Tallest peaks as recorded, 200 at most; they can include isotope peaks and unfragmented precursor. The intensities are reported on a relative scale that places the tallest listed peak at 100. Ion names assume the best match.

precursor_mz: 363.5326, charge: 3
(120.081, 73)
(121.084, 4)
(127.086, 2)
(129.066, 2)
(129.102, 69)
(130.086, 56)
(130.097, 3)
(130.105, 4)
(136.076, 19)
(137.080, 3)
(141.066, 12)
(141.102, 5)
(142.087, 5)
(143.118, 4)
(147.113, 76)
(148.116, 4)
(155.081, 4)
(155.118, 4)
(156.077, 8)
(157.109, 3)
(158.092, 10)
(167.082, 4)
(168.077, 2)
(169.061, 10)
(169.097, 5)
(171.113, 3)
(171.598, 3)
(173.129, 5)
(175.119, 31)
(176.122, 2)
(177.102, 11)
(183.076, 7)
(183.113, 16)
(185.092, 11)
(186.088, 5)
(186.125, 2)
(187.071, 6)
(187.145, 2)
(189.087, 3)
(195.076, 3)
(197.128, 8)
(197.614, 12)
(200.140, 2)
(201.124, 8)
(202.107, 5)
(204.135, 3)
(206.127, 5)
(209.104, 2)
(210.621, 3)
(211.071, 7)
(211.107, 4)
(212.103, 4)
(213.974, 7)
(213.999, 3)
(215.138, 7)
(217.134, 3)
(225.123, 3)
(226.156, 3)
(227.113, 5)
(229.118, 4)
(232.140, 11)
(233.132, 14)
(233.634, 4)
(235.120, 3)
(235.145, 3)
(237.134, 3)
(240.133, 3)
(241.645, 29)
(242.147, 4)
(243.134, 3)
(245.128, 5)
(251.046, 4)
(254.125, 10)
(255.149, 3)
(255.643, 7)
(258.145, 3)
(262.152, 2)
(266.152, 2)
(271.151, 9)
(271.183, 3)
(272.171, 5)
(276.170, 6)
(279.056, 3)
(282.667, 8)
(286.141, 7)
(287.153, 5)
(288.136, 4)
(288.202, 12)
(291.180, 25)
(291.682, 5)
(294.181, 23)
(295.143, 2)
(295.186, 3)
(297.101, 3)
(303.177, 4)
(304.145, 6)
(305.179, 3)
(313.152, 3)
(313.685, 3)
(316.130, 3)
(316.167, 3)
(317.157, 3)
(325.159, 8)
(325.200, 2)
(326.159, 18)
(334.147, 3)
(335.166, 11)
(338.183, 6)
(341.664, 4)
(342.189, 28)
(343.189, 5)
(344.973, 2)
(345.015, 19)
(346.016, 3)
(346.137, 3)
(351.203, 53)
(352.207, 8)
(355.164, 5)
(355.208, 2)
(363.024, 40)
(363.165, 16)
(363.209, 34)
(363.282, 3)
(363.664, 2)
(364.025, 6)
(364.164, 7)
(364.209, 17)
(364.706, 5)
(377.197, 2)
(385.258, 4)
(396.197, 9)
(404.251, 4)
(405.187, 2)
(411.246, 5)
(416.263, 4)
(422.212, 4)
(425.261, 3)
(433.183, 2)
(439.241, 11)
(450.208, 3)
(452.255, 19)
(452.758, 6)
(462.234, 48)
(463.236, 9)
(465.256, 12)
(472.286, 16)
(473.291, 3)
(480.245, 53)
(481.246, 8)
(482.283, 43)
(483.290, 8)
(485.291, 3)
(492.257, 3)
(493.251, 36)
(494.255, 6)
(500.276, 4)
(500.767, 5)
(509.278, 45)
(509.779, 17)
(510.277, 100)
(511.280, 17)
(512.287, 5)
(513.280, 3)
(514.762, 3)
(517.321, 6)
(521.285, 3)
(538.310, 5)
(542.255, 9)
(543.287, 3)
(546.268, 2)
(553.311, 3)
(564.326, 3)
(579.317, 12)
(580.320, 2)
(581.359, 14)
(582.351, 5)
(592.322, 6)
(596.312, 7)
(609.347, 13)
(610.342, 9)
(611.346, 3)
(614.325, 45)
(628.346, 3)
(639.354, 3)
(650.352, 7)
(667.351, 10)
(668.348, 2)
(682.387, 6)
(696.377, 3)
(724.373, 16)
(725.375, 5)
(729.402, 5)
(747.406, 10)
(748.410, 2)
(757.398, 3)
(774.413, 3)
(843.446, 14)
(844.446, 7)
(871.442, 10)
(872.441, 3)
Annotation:
mz,ion
510.277,b5
147.113,y1
120.081,imm(F)
129.102,y1-H2O
130.086,y1-NH3
351.203,y3
480.245,y4
462.234,y4-H2O
509.278,y9 2+
482.283,a5
493.251,b5-NH3
342.189,b3
294.181,y2
452.255,y8 2+
511.280,b5 isotope
509.779,y9 2+ isotope
609.347,b6
579.317,y5
439.241,b4
169.061,b2-NH3
747.406,y7
158.092,a2
271.151,internal-NR
463.236,y4-H2O isotope
481.246,y4 isotope
325.159,b3-NH3
483.290,a5 isotope
352.207,y3 isotope
201.124,internal-VE-CO
650.352,y6
286.141,internal-VEG
255.643,b5 2+
187.071,internal-EG
592.322,b6-NH3
494.255,b5-NH3 isotope
276.170,y2-H2O
452.758,y8 2+ isotope
141.102,internal-PA-CO
411.246,a4
512.287,b5 2nd isotope
169.097,internal-PA
500.767,y9-NH3 2+
186.088,b2
422.212,b4-NH3
500.276,y9-H2O 2+
148.116,y1 isotope
121.084,imm(F) isotope
143.118,internal-AV-CO
229.118,internal-VE
130.105,y1-H2O isotope
211.107,internal-VE-H2O
171.113,internal-AV
171.598,b3 2+
295.186,y2 isotope
305.179,b6 2+
748.410,y7 isotope
168.077,b2-H2O
580.320,y5 isotope
325.200,internal-RPA
Candidate: ANRPAVEGFK - 0.99
Elemental formula: C48H77N15O14
Bond coverage: 9 of 9
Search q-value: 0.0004
Neutral mass: 1087.576 Da

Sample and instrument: Proteins were digested with trypsin. MS/MS on Q Exactive HF, fragmentation by HCD.